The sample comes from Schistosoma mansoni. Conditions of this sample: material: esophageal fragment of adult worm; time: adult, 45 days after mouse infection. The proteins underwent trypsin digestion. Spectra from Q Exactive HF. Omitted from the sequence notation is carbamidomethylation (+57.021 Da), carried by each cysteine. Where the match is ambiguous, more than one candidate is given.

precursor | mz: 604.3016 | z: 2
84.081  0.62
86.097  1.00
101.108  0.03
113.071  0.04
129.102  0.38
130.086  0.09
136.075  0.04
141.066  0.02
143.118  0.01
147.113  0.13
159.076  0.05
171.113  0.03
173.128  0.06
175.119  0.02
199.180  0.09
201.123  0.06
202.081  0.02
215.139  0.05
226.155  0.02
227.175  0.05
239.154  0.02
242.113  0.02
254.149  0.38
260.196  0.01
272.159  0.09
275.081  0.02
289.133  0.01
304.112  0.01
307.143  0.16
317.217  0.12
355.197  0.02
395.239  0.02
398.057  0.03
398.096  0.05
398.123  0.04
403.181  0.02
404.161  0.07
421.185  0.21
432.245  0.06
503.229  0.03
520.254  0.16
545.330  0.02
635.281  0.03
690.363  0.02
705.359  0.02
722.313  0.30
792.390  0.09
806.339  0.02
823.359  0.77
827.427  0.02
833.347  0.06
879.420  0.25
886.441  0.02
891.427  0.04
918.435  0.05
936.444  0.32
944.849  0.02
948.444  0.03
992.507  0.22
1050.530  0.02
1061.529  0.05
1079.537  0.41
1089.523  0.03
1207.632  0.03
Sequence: ASLLTSDVNCK (99%)
Mods: only the fixed ones; Chemical formula: C49H86N14O19S; Calculated mass: 1206.5914 Da; Intensity explained: 73%; Bonds covered: 9 of 10; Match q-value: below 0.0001; Source protein: Aconitate hydratase, mitochondrial (A0A3Q0KGR3); Residues: 317-327; Species: Schistosoma mansoni; Neutral mass: 1206.589 Da
Labelled peaks: 86.097: Imm-L/I, 823.359: y7, 84.081: Imm-K-NH3, 254.149: b3-H2O, 129.102: y1-H2O, 936.444: y8, 722.313: y6, 421.185: y3, 307.143: y2, 520.254: y4, 147.113: y1, 272.159: b3, 130.086: y1-NH3, 199.180: int(LL-CO), 404.161: y3-NH3, 173.128: int(SL-CO), 201.123: int(SL), 159.076: b2, 918.435: y8-H2O, 227.175: int(LL), 215.139: int(LT), 101.108: Imm-K, 635.281: y5, 503.229: y4-NH3, 806.339: y7-NH3, 275.081: int(NC), 141.066: b2-H2O, 403.181: y7-H2O(2+), 289.133: y2-H2O, 304.112: int(TSD)
Probable second peptide in the scan: KSLSSCLDGLK, 2+, precursor 604.32. Ions: 260.196: y2, 317.217: y3, 432.245: y4, 545.330: y5, 705.359: y6, 792.390: y7, 879.420: y8, 891.427: b8, 948.444: b9, 992.507: y9, 1061.529: b10, 1079.537: y10